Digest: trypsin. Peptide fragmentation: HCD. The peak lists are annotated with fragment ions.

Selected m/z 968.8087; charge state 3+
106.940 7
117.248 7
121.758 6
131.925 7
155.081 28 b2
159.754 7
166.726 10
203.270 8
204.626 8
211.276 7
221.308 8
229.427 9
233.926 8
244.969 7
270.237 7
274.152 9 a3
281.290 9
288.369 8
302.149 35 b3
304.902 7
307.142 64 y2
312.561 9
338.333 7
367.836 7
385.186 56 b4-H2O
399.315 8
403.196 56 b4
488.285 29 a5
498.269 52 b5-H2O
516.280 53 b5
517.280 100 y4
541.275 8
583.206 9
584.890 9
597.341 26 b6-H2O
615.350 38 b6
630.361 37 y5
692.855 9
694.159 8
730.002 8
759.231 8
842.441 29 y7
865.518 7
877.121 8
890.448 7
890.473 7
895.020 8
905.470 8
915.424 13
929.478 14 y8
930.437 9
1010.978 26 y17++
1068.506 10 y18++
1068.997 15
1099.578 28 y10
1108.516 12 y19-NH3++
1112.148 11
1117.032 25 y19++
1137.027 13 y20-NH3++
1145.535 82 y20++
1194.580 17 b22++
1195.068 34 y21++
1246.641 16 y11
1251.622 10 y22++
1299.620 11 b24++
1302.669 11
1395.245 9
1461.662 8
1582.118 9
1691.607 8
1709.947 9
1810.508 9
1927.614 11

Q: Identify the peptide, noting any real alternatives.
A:
1) PGFTIVGPN[Deamidated]SVQC[Carbamidomethyl]YHFGLSPDLPIC[Carbamidomethyl]K - 95%

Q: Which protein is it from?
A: Complement factor H (CFH, P08603), residues 599 to 624.

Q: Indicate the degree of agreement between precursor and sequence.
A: Theoretical m/z 968.8068; mass error +1.9 ppm.

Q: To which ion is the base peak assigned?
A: m/z: 517.280 | Ion: y4 | Description: the last 4 residues (PICK), charge 1+

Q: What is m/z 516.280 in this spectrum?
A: The signal at m/z 516.280 corresponds to b5, namely the first 5 residues (PGFTI), charge 1+.